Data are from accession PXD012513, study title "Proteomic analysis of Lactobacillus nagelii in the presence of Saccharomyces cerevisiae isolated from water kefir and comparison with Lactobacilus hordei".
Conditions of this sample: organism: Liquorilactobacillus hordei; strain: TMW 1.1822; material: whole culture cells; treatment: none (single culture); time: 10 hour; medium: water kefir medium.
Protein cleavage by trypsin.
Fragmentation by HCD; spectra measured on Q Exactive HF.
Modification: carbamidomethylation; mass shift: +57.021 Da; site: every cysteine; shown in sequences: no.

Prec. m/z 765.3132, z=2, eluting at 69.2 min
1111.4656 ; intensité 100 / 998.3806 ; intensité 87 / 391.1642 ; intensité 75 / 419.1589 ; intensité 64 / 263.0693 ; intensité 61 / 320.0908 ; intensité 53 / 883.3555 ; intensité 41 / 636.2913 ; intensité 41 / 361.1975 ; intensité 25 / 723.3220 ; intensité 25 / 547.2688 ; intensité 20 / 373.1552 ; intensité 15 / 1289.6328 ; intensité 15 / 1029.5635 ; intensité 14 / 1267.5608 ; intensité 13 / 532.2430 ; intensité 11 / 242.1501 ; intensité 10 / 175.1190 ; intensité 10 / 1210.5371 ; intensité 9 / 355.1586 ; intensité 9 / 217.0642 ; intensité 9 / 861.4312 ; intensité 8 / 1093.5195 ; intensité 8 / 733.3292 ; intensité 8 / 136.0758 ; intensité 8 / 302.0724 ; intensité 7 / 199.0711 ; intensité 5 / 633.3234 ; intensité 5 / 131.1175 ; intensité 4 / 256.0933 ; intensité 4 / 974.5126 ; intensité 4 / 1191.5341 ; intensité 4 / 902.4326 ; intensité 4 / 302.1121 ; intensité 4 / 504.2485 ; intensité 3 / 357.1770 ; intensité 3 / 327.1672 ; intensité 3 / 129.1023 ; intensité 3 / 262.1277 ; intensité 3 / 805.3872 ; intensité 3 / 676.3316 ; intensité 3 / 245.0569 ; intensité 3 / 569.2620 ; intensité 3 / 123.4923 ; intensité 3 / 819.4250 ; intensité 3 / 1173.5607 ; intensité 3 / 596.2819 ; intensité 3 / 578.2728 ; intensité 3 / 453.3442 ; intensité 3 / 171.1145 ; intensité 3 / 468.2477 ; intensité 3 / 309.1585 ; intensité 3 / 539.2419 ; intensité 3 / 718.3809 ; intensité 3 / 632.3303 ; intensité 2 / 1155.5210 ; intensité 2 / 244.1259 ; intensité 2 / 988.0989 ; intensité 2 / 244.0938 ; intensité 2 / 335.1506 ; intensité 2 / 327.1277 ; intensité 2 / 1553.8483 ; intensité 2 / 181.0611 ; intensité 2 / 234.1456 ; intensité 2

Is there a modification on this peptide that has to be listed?
Yes. The peptide carries the following: oxidation on M1.

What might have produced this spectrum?
M[+15.9949]DGVIDCSPFGCR
Confidence in the match: secure

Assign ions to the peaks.
175.12 [y1], 199.07 [b2-CH4SO], 245.06 [b2-H2O], 256.09 [b3-CH4SO], 263.07 [b2], 320.09 [b3], 335.15 [y2], 355.16 [b4-CH4SO], 391.16 [a4], 419.16 [b4], 468.25 [b5-CH4SO], 504.25 [a5], 532.24 [b5], 539.24 [y4], 636.29 [y5], 723.32 [y6], 883.36 [y7], 998.38 [y8], 1111.47 [y9], 1210.54 [y10], 1267.56 [y11]